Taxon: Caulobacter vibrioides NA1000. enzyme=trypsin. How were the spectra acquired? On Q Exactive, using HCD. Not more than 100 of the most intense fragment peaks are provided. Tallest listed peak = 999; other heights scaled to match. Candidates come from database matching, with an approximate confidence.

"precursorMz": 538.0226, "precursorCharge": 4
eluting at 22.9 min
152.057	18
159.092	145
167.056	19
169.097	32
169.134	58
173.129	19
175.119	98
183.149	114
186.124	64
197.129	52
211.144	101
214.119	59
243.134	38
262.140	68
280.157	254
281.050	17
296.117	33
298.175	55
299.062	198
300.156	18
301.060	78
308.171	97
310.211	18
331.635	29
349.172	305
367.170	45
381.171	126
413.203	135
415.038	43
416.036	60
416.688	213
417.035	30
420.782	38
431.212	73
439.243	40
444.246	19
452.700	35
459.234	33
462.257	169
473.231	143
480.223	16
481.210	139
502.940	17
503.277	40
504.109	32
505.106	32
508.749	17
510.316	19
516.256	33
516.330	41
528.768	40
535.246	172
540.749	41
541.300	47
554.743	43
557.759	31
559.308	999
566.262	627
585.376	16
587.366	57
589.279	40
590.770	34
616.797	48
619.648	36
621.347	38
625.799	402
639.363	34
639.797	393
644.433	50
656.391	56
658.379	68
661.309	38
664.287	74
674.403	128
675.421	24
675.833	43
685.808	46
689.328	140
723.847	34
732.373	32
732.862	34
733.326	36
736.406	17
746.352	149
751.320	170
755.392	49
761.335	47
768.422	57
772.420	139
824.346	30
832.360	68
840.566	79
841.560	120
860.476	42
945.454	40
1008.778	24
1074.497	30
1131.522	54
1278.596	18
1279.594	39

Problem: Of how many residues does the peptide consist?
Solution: 21 amino acid residues.

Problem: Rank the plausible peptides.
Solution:
* VAHGDSGHALEGFVNVPLSDK (prob. 99%)

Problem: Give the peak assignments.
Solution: int(VP-CO) at 169.134, int(PL-CO) at 183.149, int(VN-CO) at 186.124, int(VP) at 197.129, int(PL) at 211.144, int(VN) at 214.119, int(LE) at 243.134, y2 at 262.140, y5++ at 280.157, int(PLS) at 298.175, int(LEG) at 300.156, b3 at 308.171, int(VPL) at 310.211, y3 at 349.172, b8++ at 381.171, int(PLSD) at 413.203, b9++ at 416.688, y4-H2O at 444.246, y4 at 462.257, b10++ at 473.231, b5 at 480.223, y5-H2O at 541.300, y5 at 559.308, b12++ at 566.262, b13++ at 639.797, y6 at 658.379, b14++ at 689.328, b15++ at 746.352, y7-NH3 at 755.392, b8 at 761.335, y7 at 772.420, b9 at 832.360, b10 at 945.454, b11 at 1074.497, b12 at 1131.522, b13 at 1278.596

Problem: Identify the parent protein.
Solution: TonB-dependent receptor (CCNA_03227, A0A0H3CB54), residues 188 to 208.

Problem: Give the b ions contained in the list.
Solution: b3, b5, b8, b9, b10, b11, b12, b13, b14 and b15.

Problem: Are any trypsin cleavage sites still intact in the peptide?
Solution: Zero missed sites.

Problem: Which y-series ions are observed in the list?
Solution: y2, y3, y4, y5, y6 and y7.